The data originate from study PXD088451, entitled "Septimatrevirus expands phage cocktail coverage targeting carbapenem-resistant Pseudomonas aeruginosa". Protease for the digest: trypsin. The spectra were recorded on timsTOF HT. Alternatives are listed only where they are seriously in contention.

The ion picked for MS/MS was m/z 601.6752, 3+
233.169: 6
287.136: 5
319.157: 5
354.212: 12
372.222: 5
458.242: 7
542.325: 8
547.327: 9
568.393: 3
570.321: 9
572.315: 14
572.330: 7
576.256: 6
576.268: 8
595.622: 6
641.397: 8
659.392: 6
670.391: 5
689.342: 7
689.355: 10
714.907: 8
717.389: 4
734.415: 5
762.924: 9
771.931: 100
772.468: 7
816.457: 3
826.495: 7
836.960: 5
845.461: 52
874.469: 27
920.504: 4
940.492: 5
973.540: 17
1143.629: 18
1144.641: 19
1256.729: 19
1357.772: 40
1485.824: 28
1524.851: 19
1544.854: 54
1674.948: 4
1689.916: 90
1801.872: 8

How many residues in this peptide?
A total of 17 residues.

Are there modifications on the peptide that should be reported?
Yes, it bears carbamidomethylation on K11.

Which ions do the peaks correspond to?
y3 +DGK (319.157), y5 +EQ (576.268), y6 +L (689.342), y7 +K(+57.02) (874.469), y8 +V (973.540), y10 +GL (1143.629), y10++ (572.315), y11 +L (1256.729), y12 +T (1357.772), y13++ +A (714.907), y14 +G (1485.824), y15++ +G (771.931), y16 +F (1689.916), y16++ (845.461), b8 (717.389), y15-H2O (1524.851), y15-H2O++ (762.924), y16-NH3++ (836.960), b13-NH3++ (670.391), b14-NH3++ (734.415), a2 (233.169), int(GGAT) (287.136), y10 isotope (1144.641)

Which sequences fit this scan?
LFGGATLGLVK(+57.02)LEQDGK
Est. probability: 90%
Alternatives: n/a

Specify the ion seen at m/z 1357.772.
Ion: y12. m/z: 1357.772. Corresponds to the last 12 residues (TLGLVKLEQDGK), charge 1+.

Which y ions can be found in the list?
y3, y5, y6, y7, y8, y10, y11, y12, y13, y14, y15 and y16.

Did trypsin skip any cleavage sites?
No.

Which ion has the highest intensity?
Assignment for m/z 771.931: y15++, i.e. the last 15 residues (GGATLGLVKLEQDGK), charge 2+.